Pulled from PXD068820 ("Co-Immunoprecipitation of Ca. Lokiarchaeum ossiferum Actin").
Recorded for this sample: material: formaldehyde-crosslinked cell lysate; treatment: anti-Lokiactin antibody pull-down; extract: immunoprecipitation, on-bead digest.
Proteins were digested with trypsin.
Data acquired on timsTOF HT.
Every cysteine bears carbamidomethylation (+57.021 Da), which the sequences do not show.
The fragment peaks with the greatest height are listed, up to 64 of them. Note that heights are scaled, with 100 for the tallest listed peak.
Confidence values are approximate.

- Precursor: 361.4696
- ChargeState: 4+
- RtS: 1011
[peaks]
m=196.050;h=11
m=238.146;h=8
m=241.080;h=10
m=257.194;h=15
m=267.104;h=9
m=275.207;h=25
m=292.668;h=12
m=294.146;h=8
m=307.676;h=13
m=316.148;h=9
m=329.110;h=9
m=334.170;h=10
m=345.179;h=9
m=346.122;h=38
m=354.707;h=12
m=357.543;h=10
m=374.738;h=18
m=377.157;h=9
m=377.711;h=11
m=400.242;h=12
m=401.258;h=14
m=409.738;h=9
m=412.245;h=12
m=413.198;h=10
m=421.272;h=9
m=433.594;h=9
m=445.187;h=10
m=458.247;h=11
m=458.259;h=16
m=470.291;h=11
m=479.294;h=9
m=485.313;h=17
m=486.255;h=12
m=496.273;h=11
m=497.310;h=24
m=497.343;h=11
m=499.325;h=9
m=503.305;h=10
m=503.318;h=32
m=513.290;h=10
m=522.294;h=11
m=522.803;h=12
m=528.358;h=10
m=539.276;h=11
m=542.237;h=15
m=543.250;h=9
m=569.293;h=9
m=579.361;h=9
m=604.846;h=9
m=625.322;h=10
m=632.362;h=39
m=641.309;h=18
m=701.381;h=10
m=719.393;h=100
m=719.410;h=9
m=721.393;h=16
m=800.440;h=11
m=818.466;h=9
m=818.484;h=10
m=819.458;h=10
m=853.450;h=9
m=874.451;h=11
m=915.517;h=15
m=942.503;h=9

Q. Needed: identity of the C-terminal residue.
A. It is lysine (K).

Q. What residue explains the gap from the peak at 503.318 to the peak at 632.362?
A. The distance between the peaks is 129.044, which fits the residue mass of glutamate (E), 129.043.

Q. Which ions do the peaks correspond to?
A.
y2+ +KK: 275.207
y4+ +EV: 503.318
y5+ +E: 632.362
y6+ +S: 719.393
y7+ +V: 818.466
y7++: 409.738
y8+ +P: 915.517
y8++: 458.259
b5+: 528.358
y4-H2O+: 485.313
y5-H2O++: 307.676
y6-H2O+: 701.381
y7-H2O+: 800.440
int VSE: 316.148
int SEE: 346.122
int EEVK: 486.255

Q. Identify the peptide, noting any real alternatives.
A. KASLKPVSEEVKK (confident)

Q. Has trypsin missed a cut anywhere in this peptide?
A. The count is 2, after K1 and K12.

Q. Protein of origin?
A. Uncharacterized protein (NEF87_004051, A0ABY6HWK5), residues 307 to 319.

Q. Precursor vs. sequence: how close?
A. Referenced to the computed m/z of 361.4699, the error is -0.8 ppm.